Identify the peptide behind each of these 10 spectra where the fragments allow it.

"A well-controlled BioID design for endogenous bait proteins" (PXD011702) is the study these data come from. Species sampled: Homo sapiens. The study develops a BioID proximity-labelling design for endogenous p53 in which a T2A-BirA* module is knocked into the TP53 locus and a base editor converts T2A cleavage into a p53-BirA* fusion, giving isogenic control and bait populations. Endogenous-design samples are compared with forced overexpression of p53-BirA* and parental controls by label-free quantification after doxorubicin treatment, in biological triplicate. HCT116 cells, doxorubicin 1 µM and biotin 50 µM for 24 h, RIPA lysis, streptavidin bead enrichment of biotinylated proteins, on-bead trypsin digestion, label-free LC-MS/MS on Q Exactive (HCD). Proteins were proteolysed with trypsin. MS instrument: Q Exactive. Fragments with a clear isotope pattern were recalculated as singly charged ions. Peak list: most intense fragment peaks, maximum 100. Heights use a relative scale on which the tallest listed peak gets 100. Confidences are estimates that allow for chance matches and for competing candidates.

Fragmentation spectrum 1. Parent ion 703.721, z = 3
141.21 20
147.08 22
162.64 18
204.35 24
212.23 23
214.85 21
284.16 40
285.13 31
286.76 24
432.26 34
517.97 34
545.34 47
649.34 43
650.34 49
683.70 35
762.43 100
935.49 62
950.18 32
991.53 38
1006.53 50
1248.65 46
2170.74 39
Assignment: HFPGPLLVELANEFISAVR - very likely
Peak labels:
762.43: b7
935.49: y8
1006.53: y9
545.34: y5
1248.65: y11
649.34: b6
432.26: y4
285.13: b2

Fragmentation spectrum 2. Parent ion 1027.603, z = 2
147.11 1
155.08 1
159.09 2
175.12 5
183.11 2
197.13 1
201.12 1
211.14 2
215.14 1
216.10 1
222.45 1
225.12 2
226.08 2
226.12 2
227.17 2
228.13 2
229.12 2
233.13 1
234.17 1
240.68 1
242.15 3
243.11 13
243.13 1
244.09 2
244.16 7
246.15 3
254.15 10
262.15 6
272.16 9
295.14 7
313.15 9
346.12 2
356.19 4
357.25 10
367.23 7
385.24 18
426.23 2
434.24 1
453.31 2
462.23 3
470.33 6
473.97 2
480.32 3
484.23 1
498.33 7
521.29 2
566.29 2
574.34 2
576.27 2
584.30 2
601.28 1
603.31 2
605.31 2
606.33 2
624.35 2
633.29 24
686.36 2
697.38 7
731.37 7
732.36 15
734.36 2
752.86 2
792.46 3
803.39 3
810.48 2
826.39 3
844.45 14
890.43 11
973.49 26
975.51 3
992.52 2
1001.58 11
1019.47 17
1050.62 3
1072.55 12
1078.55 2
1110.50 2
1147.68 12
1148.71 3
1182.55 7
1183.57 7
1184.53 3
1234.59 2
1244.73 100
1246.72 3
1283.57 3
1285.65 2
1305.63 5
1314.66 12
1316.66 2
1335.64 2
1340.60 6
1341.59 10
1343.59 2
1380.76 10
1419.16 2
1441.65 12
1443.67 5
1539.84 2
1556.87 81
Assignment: LSALLPSQPPPAAVNALGLPK - near certain
Peak labels:
1244.73: y13
1556.87: y16
385.24: b4
1147.68: y12
254.15: b3-H2O
357.25: y3
272.16: b3
313.15: internal PSQ
367.23: b4-H2O
498.33: b5
244.16: y2
295.14: internal PSQ-H2O
470.33: a5
242.15: internal AAV
480.32: b5-H2O
792.46: b8-H2O
1050.62: y11
226.12: internal QP
574.34: y12 2+
227.17: internal LL
1539.84: y16-NH3
183.11: b2-H2O
211.14: internal LP
426.23: internal LPSQ
216.10: internal SQ
434.24: internal PPPAA
201.12: b2
147.11: y1

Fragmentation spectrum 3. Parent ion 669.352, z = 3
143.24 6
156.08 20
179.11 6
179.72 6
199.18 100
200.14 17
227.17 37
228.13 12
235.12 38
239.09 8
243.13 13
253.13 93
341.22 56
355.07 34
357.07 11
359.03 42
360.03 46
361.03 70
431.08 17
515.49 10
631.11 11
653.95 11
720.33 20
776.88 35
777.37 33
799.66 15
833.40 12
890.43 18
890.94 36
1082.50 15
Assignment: LINLLEEVFHLMETAPH - very likely
Peak labels:
199.18: a2
253.13: y2
341.22: b3
235.12: y2-H2O
227.17: b2
776.88: y13 2+
156.08: y1
720.33: y12 2+
890.43: y15 2+
200.14: internal IN-CO
1082.50: y9
243.13: internal LE
228.13: internal IN
833.40: y14 2+

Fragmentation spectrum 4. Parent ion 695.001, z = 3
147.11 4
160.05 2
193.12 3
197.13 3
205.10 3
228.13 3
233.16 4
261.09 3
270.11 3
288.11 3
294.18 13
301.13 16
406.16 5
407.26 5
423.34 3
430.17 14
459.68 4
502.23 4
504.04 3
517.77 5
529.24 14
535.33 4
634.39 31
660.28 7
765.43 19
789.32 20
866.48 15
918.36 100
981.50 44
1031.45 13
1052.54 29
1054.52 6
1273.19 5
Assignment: YHEVMEEIADTMVQIFK - near certain
Peak labels:
918.36: b7
981.50: y8
634.39: y5
1052.54: y9
789.32: b6
765.43: y6
301.13: b2
866.48: y7
529.24: b4
430.17: b3
1031.45: b8
294.18: y2
660.28: b5
517.77: y9-H2O 2+
407.26: y3
535.33: y4
459.68: b7 2+
147.11: y1
228.13: internal VQ
261.09: internal ME

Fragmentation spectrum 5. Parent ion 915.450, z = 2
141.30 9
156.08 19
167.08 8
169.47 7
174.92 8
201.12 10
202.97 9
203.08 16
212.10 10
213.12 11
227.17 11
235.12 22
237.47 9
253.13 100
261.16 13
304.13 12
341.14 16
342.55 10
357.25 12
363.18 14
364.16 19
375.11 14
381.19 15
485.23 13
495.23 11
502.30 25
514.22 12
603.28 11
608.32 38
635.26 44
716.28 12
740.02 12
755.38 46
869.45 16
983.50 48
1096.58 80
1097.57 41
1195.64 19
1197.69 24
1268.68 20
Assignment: MASCLEVLDLFLNQPH - near certain
Peak labels:
253.13: y2
1096.58: y9
983.50: y8
755.38: y6
635.26: b6
608.32: y5
235.12: y2-H2O
1195.64: y10
364.16: y3-NH3
156.08: y1
203.08: b2
381.19: y3
375.11: b4-H2O
363.18: y3-H2O
261.16: internal LF
304.13: internal SCL
495.23: y4

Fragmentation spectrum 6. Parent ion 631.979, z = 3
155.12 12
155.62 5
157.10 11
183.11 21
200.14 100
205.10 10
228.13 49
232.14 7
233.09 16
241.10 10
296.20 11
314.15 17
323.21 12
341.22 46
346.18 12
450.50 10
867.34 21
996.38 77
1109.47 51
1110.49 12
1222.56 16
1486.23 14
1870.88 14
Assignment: NLLVTMLIDQLC(+305.07)GR - long shot
Peak labels:
200.14: a2
996.38: y6
1109.47: y7
228.13: b2
341.22: b3
233.09: internal TM
1222.56: y8
346.18: internal TML
323.21: b3-H2O
205.10: internal TM-CO
232.14: y2

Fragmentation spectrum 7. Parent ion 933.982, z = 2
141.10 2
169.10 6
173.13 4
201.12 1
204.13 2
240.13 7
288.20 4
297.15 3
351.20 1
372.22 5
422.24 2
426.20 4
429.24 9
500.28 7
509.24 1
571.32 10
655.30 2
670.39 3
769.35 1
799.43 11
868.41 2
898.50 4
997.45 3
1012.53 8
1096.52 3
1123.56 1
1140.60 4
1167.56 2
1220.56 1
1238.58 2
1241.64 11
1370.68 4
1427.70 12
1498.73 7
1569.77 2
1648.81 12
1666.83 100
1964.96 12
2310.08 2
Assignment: SIPAAGETQNVEVAAGPAGK - near certain
Peak labels:
1666.83: y18
1648.81: y18-H2O
1427.70: y15
799.43: y9
1241.64: y13
571.32: y7
429.24: y5
1012.53: y11
500.28: y6
240.13: internal PAA
1498.73: y16
169.10: internal PA
372.22: y4
426.20: internal PAAGE
898.50: y10
173.13: a2
1370.68: y14
1140.60: y12
670.39: y8
297.15: internal PAAG
141.10: internal PA-CO
204.13: y2
422.24: b5-H2O
1569.77: y17
351.20: b4-H2O
1123.56: y12-NH3
201.12: b2

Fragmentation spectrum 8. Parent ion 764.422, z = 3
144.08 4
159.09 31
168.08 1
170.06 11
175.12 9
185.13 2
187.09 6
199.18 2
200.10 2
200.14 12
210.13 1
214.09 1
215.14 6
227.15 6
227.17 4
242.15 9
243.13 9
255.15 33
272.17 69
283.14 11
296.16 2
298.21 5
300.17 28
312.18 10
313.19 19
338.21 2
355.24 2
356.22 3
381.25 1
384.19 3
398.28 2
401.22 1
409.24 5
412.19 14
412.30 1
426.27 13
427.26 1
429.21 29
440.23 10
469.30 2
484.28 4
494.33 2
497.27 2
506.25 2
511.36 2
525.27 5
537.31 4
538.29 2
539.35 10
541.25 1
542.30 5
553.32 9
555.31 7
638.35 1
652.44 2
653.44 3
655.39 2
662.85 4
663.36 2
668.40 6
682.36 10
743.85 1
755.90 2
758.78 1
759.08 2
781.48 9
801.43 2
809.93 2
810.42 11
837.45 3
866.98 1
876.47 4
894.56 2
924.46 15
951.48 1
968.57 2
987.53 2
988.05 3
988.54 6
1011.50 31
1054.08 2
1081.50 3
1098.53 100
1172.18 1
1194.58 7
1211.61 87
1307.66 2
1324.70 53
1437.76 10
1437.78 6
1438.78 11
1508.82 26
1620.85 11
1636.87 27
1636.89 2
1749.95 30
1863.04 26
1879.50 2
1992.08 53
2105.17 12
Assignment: WLEILQALLLSSNQELQHR - near certain
Peak labels:
1098.53: y9
1211.61: y10
272.17: a2
1324.70: y11
1992.08: y17
159.09: immonium W
1011.50: y8
1749.95: y15
429.21: b3
300.17: b2
1636.87: y14
1508.82: y13
1863.04: y16
313.19: internal LQA
924.46: y7
426.27: internal ILQA
2105.17: y18
810.42: y6
440.23: y3
312.18: y2
682.36: y5
175.12: y1
553.32: y4
242.15: internal LQ
243.13: internal LE
1194.58: y10-NH3
215.14: internal LE-CO
1437.78: y12
542.30: b4
298.21: internal ALL
227.17: internal IL
662.85: y11 2+
484.28: internal EILQ
837.45: b7-NH3
1081.50: y9-NH3
356.22: internal LEI
185.13: internal AL
199.18: internal IL-CO
1307.66: y11-NH3
987.53: y17-H2O 2+
200.10: internal QA
355.24: internal ILQ
655.39: b5
809.93: y14-H2O 2+
338.21: internal LEI-H2O
469.30: internal LEIL
506.25: y8 2+
866.98: y15-NH3 2+
541.25: y9-NH3 2+
401.22: a3

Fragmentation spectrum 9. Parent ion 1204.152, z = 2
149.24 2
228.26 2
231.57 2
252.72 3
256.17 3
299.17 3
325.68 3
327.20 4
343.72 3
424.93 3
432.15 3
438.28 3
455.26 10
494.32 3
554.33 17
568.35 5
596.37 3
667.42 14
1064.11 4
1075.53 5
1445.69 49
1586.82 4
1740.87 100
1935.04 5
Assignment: AIAIAAGVPVVPGTDAPITSLHEAH - toss-up
Peak labels:
1740.87: y17
1445.69: y14
667.42: b8
568.35: b7
1075.53: y10
327.20: internal AIAA
256.17: b3
299.17: internal AAGV

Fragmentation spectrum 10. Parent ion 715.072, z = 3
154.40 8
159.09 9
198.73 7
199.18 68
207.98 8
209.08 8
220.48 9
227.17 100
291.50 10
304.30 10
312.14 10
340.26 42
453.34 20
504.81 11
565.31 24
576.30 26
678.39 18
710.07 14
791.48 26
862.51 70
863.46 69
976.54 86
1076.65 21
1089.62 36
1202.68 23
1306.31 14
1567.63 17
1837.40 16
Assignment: LLIIDSNLGVQDVENLKFL - toss-up
Peak labels:
227.17: b2
862.51: y7
199.18: a2
340.26: b3
453.34: b4